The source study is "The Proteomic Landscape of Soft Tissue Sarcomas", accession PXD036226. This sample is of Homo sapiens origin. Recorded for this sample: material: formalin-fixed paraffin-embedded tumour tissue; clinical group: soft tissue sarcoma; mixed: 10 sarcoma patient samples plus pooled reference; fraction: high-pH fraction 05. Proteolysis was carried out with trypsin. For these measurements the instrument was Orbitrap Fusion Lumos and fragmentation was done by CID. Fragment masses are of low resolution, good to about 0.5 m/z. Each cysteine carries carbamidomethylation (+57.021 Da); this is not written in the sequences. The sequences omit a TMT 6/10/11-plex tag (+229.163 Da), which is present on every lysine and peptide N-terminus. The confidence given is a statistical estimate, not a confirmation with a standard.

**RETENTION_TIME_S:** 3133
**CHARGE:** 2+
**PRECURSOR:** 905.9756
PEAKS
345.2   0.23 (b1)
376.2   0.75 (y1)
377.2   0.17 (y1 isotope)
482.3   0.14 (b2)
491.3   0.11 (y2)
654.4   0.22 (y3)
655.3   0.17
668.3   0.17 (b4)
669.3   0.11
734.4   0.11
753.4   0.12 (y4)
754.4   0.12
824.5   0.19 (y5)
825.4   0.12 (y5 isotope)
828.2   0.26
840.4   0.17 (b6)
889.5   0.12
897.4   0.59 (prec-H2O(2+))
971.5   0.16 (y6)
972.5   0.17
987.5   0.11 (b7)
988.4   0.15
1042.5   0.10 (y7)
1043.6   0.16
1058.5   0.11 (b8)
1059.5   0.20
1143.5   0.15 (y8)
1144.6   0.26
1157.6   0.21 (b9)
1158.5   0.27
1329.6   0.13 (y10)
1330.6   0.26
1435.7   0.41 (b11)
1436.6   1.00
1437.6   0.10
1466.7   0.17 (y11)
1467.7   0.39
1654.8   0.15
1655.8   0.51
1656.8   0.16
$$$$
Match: DHGETAFAVYDK (90%)
Molecular formula: C76[13C]8H125N17[15N]2O25
Monoisotopic mass: 1809.9303 Da
Precursor mass error: +3.5 ppm
Intensity explained: 49%
Backbone bonds with an ion: 10 of 11
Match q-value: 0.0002
Protein: Tenascin (TNC, P24821)
Species: Homo sapiens
Observed mass: 1809.937 Da
Order not shown by the fragments: G3-E4